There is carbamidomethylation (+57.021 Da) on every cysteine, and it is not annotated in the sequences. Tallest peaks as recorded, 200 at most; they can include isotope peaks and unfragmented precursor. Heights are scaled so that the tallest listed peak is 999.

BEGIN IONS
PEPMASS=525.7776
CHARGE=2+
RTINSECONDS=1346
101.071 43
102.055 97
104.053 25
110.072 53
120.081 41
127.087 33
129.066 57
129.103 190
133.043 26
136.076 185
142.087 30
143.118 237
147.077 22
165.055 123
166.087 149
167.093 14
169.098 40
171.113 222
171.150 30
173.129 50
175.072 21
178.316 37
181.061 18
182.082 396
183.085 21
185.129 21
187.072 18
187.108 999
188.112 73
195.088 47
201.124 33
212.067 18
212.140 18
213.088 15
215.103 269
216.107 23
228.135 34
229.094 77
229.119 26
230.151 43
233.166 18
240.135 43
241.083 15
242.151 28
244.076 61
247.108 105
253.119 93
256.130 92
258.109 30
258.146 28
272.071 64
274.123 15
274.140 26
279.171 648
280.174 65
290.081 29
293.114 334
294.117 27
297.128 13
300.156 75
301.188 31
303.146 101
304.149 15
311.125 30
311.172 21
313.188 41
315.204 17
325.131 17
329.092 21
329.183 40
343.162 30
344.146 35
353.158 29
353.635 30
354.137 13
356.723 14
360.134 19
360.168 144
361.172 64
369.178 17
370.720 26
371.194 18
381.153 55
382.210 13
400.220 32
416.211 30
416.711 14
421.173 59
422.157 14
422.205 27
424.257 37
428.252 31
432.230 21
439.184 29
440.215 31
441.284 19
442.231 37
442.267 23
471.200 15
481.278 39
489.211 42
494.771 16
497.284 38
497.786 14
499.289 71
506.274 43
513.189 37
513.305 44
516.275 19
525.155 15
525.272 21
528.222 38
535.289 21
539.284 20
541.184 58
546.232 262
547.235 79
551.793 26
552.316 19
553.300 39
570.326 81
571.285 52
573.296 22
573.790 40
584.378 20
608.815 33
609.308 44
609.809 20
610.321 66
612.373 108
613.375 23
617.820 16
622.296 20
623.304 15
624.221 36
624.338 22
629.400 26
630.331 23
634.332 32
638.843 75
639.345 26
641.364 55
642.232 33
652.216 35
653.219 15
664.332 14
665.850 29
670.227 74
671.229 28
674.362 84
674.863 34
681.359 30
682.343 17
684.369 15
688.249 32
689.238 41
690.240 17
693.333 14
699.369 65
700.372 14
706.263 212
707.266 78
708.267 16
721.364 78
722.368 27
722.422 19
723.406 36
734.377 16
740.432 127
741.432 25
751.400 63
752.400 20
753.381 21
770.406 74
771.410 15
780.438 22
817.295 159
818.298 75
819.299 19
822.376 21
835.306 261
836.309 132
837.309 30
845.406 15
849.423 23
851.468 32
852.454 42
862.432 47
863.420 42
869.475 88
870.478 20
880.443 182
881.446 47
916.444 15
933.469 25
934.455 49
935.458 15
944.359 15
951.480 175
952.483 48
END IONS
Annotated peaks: 182.082 is y1, 311.125 is y2, 439.184 is y3, 751.400 is y6, 880.443 is y7, 951.480 is y8, 171.113 is b2, 300.156 is b3, 428.252 is b4, 499.289 is b5, 612.373 is b6, 740.432 is b7, 370.720 is b7 2+, 869.475 is b8, 293.114 is y2-H2O, 421.173 is y3-H2O, 422.157 is y3-NH3, 734.377 is y6-NH3, 862.432 is y7-H2O, 863.420 is y7-NH3, 933.469 is y8-H2O, 934.455 is y8-NH3, 481.278 is b5-H2O, 722.422 is b7-H2O, 723.406 is b7-NH3, 851.468 is b8-H2O, 852.454 is b8-NH3, 143.118 is a2, 584.378 is a6, 311.172 is int(AEK-H2O), 313.188 is int(ALQ), 329.183 is int(AEK), 371.194 is int(LQE), 400.220 is int(AEKA), 441.284 is int(KALQ), 442.231 is int(ALQE), 442.267 is int(EKAL), 101.071 is Q immonium, 102.055 is E immonium, 136.076 is Y immonium, 183.085 is y1 iso1, 294.117 is y2-H2O iso1, 613.375 is b6 iso1, 741.432 is b7 iso1, 752.400 is y6 iso1, 870.478 is b8 iso1, 881.446 is y7 iso1, 935.458 is y8-NH3 iso1, 952.483 is y8 iso1
Peptide: VAEKALQEY (almost certain)
Chemical formula: C47H75N11O16
Monoisotopic mass: 1049.5393 Da
Bonds covered: 8 of 8
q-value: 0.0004
Species: Homo sapiens
Termini: one end was not made by the enzyme

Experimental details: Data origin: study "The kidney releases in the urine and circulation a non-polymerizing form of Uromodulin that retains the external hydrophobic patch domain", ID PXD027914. Sample from Homo sapiens. Conditions of this sample: method: Orbitrap Fusion Lumos, chymotrypsin digest, EThcD. Protease: chymotrypsin. Method used for fragmentation: HCD.